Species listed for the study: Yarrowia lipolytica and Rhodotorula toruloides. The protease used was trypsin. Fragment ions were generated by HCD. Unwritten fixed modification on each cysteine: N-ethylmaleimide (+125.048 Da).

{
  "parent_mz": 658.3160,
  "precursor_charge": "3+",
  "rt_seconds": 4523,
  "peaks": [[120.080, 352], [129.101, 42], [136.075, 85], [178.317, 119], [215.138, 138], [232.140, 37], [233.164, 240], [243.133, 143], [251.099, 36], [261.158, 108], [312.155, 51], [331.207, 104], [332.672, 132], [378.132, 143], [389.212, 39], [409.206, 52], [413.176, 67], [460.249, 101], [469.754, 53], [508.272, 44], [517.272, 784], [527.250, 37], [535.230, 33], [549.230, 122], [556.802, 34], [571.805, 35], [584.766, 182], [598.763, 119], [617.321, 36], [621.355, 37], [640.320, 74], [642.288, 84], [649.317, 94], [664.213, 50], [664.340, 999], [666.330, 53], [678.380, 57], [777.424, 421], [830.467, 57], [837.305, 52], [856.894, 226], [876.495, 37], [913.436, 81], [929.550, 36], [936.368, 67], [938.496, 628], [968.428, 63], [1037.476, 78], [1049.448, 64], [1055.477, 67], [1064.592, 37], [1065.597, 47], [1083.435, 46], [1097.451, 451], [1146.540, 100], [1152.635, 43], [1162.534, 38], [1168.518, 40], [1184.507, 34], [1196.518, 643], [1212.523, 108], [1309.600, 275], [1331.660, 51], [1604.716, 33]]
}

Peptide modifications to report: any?
No.

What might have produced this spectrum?
  FLDEHPGGDEVLFGEVGR (prob. 99%)

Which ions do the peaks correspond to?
{"imm(F)": 120.080, "y2": 232.140, "a2": 233.164, "b2": 261.158, "y3": 331.207, "y6^2": 332.672, "y7^2": 389.212, "y4": 460.249, "y5": 517.272, "b10^2": 549.230, "b11^2": 598.763, "b5": 642.288, "y6": 664.340, "y13^2": 666.330, "y7": 777.424, "y16^2": 856.894, "y8": 876.495, "y17^2": 913.436, "b10": 1097.451, "a11": 1168.518, "b11": 1196.518, "b12": 1309.600, "y13": 1331.660}

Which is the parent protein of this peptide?
Cytochrome b5 typeb (Rt10032_c07g3156, A0A511KFI5, Rhodotorula toruloides), residues 37 to 54; number of other genes with the same peptide: 2.

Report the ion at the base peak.
The ion y6 gives the peak at m/z 664.340; it corresponds to the last 6 residues (FGEVGR), charge 1+.

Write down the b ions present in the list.
b2, b5, b10, b11 and b12.